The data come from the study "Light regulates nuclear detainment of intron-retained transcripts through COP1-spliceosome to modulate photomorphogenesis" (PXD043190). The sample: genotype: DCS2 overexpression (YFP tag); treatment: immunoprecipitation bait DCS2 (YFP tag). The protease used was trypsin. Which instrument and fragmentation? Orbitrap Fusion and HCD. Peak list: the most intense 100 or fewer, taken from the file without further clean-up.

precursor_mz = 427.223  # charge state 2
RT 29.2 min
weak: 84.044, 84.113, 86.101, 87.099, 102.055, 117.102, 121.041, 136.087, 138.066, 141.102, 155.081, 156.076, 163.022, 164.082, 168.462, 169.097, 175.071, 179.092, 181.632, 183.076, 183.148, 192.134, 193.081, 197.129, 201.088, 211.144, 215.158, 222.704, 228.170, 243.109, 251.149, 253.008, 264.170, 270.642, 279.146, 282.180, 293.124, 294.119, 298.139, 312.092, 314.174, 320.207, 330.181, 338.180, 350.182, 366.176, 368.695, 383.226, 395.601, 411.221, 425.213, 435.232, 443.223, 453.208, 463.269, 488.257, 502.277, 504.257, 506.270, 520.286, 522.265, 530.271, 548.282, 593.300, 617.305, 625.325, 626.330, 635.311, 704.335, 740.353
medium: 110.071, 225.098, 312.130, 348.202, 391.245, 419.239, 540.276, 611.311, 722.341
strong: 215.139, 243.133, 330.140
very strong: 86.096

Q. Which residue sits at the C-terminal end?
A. Serine, written S.

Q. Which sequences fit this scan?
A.
* IEAPIHSS: 99%

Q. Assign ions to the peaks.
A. 86.10 = imm. L/I | 215.14 = a2 | 330.14 = y3 | 243.13 = b2 | 110.07 = imm. H | 611.31 = y6 | 540.28 = y5 | 312.13 = y3-H2O | 225.10 = internal HS | 419.24 = internal APIH | 348.20 = internal PIH | 722.34 = y7-H2O | 740.35 = y7 | 102.06 = imm. E | 270.64 = y5^2 | 522.27 = y5-H2O | 593.30 = y6-H2O | 443.22 = y4 | 251.15 = internal IH | 435.23 = internal PIHS | 169.10 = internal AP | 183.15 = internal PI-CO | 298.14 = internal EAP | 141.10 = internal AP-CO | 201.09 = internal EA | 425.21 = y4-H2O | 314.17 = b3 | 84.04 = imm. E-H2O | 338.18 = internal IHS | 193.08 = y2 | 211.14 = internal PI | 411.22 = b4 | 282.18 = internal API | 383.23 = a4 | 183.08 = internal EA-H2O | 175.07 = y2-H2O | 87.10 = imm. L/I+i

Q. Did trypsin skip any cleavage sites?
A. No site was missed.